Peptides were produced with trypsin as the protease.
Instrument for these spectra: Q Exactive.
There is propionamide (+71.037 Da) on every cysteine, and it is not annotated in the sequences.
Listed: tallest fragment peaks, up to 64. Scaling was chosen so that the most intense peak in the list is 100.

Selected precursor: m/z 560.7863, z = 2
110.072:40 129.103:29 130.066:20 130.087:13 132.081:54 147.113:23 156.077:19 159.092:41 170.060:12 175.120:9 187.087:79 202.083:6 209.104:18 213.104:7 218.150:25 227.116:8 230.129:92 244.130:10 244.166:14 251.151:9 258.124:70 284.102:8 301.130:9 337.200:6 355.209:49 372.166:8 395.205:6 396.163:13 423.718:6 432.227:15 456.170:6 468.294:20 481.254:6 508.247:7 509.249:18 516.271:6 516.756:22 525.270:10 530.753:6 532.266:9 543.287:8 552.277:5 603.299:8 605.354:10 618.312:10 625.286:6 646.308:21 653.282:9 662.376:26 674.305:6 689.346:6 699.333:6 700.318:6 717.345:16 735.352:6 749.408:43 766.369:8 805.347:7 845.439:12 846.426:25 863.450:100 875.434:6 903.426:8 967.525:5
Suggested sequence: AWNSGHLHAK
Certainty: 99%
Modifications: none; Molecular formula: C50H73N17O13; Error: +0.6 ppm; Share of listed intensity explained: 66%; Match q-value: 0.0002; Measured neutral mass: 1119.558 Da
Marked peaks:
110.072:40 [immonium H] 129.103:29 [y1-H2O] 130.066:20 [none] 130.087:13 [y1-NH3] 132.081:54 [none] 147.113:23 [y1] 156.077:19 [none] 159.092:41 [immonium W] 170.060:12 [none] 175.120:9 [none] 187.087:79 [none] 202.083:6 [int NS] 209.104:18 [int HA] 213.104:7 [none] 218.150:25 [y2] 227.116:8 [none] 230.129:92 [a2] 244.130:10 [none] 244.166:14 [none] 251.151:9 [int HL] 258.124:70 [b2] 284.102:8 [none] 301.130:9 [int WN] 337.200:6 [y3-H2O] 355.209:49 [y3] 372.166:8 [b3] 395.205:6 [int SGHL] 396.163:13 [int NSGH] 423.718:6 [y8-NH3++] 432.227:15 [y8++] 456.170:6 [none] 468.294:20 [y4] 481.254:6 [none] 508.247:7 [none] 509.249:18 [none] 516.271:6 [none] 516.756:22 [y9-NH3++] 525.270:10 [y9++] 530.753:6 [none] 532.266:9 [none] 543.287:8 [none] 552.277:5 [p-NH3++] 603.299:8 [none] 605.354:10 [y5] 618.312:10 [none] 625.286:6 [a6] 646.308:21 [none] 653.282:9 [b6] 662.376:26 [y6] 674.305:6 [none] 689.346:6 [none] 699.333:6 [none] 700.318:6 [none] 717.345:16 [none] 735.352:6 [none] 749.408:43 [y7] 766.369:8 [b7] 805.347:7 [none] 845.439:12 [y8-H2O] 846.426:25 [y8-NH3] 863.450:100 [y8] 875.434:6 [a8] 903.426:8 [b8] 967.525:5 [none]